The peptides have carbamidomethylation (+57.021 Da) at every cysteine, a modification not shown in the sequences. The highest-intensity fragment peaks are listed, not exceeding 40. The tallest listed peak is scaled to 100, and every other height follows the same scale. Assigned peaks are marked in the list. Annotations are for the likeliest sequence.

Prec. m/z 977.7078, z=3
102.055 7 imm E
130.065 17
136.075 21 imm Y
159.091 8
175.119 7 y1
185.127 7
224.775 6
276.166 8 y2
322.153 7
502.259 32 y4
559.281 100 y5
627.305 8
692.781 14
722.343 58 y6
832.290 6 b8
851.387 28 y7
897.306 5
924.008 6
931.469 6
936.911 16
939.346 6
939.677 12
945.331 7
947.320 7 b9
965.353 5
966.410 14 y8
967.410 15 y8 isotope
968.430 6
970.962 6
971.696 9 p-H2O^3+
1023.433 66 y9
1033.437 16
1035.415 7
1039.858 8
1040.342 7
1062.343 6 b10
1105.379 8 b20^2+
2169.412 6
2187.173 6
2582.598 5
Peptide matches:
- KDDDGGEDDDANCN(+0.98)LICGDEYGPETR, probability 60%
- KDDDGGEDDDAN(+0.98)CNLICGDEYGPETR, probability 30%
Same sequence; the site is what is uncertain.
Protein match: ATP-dependent RNA helicase A (DHX9, Q08211)
Location: 596-621

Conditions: Taxonomy: Homo sapiens. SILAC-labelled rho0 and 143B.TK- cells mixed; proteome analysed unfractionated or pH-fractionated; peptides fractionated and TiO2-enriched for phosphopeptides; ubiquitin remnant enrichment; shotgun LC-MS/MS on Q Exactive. Precursor fragmentation: HCD.